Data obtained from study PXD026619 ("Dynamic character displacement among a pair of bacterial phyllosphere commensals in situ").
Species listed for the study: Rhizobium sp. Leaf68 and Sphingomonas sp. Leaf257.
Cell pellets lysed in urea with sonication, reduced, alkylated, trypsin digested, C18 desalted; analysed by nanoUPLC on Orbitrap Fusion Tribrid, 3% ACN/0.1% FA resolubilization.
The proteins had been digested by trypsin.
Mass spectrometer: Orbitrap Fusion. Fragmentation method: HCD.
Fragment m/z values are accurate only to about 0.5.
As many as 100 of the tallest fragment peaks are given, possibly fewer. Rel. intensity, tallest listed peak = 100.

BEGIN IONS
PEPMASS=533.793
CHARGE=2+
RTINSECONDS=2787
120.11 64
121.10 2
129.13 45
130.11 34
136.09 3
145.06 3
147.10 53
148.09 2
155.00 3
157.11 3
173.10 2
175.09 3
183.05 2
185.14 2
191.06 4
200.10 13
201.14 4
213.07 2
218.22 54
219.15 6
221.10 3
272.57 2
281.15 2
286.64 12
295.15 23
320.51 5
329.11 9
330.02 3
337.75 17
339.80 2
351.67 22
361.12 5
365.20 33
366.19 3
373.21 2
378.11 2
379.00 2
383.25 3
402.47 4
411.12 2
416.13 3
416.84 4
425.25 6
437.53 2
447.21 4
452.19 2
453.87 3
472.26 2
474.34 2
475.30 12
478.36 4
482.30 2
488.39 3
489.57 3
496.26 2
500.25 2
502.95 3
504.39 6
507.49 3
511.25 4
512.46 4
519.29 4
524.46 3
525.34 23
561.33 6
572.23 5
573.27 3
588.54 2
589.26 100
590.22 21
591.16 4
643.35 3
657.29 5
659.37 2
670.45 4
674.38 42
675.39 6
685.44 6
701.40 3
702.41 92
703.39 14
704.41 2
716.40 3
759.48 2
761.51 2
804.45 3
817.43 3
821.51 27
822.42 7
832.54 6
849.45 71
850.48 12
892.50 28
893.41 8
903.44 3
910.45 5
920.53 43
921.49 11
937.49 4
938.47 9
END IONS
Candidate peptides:
1. RGFNNIFAK [confident, 99%]
Theoretical neutral mass: 1065.5720 Da | Intensity explained: 68% | Bonds covered: 7 of 8
Explained peaks: 147.10 -> y1 | 218.22 -> y2 | 365.20 -> y3 | 478.36 -> y4 | 910.45 -> y8 | 361.12 -> b3 | 475.30 -> b4 | 589.26 -> b5 | 295.15 -> b5^2+ | 702.41 -> b6 | 351.67 -> b6^2+ | 849.45 -> b7 | 920.53 -> b8 | 200.10 -> y2-H2O | 572.23 -> b5-NH3 | 685.44 -> b6-NH3 | 903.44 -> b8-NH3 | 821.51 -> a7 | 129.13 -> a1 or y1-H2O | 892.50 -> a8 or y8-H2O | 120.11 -> imm. F | 366.19 -> y3 M+1 | 590.22 -> b5 M+1 | 703.39 -> b6 M+1 | 850.48 -> b7 M+1 | 921.49 -> b8 M+1